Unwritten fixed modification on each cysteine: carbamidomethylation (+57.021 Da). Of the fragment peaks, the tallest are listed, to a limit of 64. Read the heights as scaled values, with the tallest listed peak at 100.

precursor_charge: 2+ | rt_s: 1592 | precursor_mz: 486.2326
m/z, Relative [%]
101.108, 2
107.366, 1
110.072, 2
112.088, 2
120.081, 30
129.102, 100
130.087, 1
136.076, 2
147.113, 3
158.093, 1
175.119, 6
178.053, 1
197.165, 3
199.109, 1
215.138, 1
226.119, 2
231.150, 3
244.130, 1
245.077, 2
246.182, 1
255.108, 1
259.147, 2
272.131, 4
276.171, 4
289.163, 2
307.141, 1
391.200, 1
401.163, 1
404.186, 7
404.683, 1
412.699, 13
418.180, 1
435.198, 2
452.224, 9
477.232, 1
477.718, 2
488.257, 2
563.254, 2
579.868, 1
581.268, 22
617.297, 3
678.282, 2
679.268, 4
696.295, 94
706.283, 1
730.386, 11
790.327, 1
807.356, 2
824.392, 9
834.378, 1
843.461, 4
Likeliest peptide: FKDEYNR [secure]
PTMs: none
Molecular formula: C43H62N12O14
Calculated monoisotopic mass: 970.4508 Da
Precursor error: -0.2 ppm
Share of listed intensity explained: 59%
Bond coverage: 6 of 6
Annotation:
101.108  imm(K)
112.088  imm(R-NH3)
120.081  imm(F)
136.076  imm(Y)
158.093  y1-NH3
175.119  y1
244.130  internal-KD
245.077  internal-DE
259.147  b2-NH3
276.171  b2
289.163  y2
391.200  b3
404.186  y6-NH3^2
412.699  y6^2
435.198  y3-NH3
452.224  y3
477.232  prec-H2O^2
477.718  prec-NH3^2
563.254  y4-H2O
581.268  y4
678.282  y5-H2O
679.268  y5-NH3
696.295  y5
807.356  y6-NH3
824.392  y6

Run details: Enzyme used for proteolysis: trypsin. MS/MS on Q Exactive, fragmentation by HCD.